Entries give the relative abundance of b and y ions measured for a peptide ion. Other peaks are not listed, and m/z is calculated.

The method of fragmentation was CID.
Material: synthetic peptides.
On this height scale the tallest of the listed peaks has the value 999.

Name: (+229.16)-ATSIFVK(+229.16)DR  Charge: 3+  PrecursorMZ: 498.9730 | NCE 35
[749.440,30] "b5"
[660.900,999] "b8++"
[603.387,70] "b7++"
[602.371,60] "b4"
[597.856,40] "y8++"
[547.332,20] "y7++"
[489.287,50] "b3"
[447.274,20] "y5++"
[402.255,10] "b2"
[373.740,10] "y4++"
[301.207,10] "b1"
[175.119,120] "y1"

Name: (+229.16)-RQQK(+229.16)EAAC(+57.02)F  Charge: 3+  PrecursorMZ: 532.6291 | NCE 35
[1082.550,20] "y7"
[954.492,20] "y6"
[715.901,50] "b8++"
[642.388,20] "b3"
[635.885,270] "b7++"
[605.808,30] "y8++"
[600.367,240] "b6++"
[597.234,40] "y5"
[564.848,180] "b5++"
[514.330,509] "b2"
[500.327,330] "b4++"
[477.749,949] "y6++"
[468.191,999] "y4"
[397.154,20] "y3"
[386.271,100] "b1"
[326.117,240] "y2"
[321.698,50] "b3++"
[257.669,20] "b2++"
[193.639,40] "b1++"
[166.086,50] "y1"

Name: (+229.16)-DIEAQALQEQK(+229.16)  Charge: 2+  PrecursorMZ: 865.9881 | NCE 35
[1386.779,400] "y10"
[1355.700,230] "b10"
[1273.695,609] "y9"
[1227.642,470] "b9"
[1144.652,849] "y8"
[1098.599,549] "b8"
[1073.615,420] "y7"
[970.541,679] "b7"
[945.557,869] "y6"
[874.520,400] "y5"
[786.419,999] "b5"
[761.435,589] "y4"
[658.361,509] "b4"
[633.377,509] "y3"
[587.324,969] "b3"
[537.311,10] "y7++"
[504.334,440] "y2"
[458.281,390] "b2"
[376.276,250] "y1"
[345.197,500] "b1"

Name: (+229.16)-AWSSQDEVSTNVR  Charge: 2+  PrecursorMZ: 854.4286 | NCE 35
[1533.738,120] "b12"
[1434.670,80] "b11"
[1407.650,340] "y12"
[1320.627,20] "b10"
[1221.571,300] "y11"
[1219.579,70] "b9"
[1134.539,240] "y10"
[1132.547,300] "b8"
[1047.506,120] "y9"
[1033.479,420] "b7"
[919.448,130] "y8"
[904.436,889] "b6"
[804.421,999] "y7"
[789.409,160] "b5"
[704.329,50] "y12++"
[675.378,330] "y6"
[661.351,90] "b4"
[576.310,190] "y5"
[574.319,200] "b3"
[489.278,50] "y4"
[487.287,200] "b2"
[460.228,30] "y8++"
[388.230,20] "y3"
[338.193,10] "y6++"
[301.207,250] "b1"
[274.187,30] "y2"

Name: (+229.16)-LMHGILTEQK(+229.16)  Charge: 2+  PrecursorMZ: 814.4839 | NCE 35
[1285.714,440] "y9"
[1252.692,190] "b9"
[1154.673,669] "y8"
[1124.634,260] "b8"
[1017.614,999] "y7"
[995.591,80] "b7"
[960.593,160] "y6"
[894.543,240] "b6"
[847.509,689] "y5"
[781.459,579] "b5"
[734.425,440] "y4"
[668.375,330] "b4"
[643.360,110] "y9++"
[633.377,260] "y3"
[626.850,20] "b9++"
[611.354,599] "b3"
[577.840,100] "y8++"
[562.820,10] "b8++"
[504.334,470] "y2"
[474.295,599] "b2"
[447.775,30] "b6++"
[376.276,400] "y1"
[343.254,400] "b1"